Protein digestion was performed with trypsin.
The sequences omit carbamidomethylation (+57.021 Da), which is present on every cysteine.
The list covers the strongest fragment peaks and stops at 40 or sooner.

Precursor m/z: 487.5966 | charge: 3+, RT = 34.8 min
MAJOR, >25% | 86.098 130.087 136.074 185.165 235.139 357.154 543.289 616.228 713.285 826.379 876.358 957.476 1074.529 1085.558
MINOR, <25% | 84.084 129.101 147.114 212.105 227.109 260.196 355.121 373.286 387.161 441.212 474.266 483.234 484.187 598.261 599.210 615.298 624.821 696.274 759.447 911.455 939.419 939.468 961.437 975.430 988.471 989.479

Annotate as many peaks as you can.
147.114: y1 | 260.196: y2 | 373.286: y3 | 759.447: y6 | 1085.558: y9 | 543.289: y9^2+ | 624.821: y10^2+ | 129.101: y1-H2O | 130.087: y1-NH3 | 185.165: a2 | 387.161: int(DRD) | 483.234: int(PNDR) | 598.261: int(PNDRD) | 713.285: int(PNDRDD) | 84.084: immonium K-NH3 | 86.098: immonium L/I | 136.074: immonium Y

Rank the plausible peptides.
IVYPNDRDDLLK - 99%

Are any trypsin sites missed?
1 found, after R7.

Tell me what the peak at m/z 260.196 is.
m/z 260.196, ion y2, the last 2 residues (LK), charge 1+.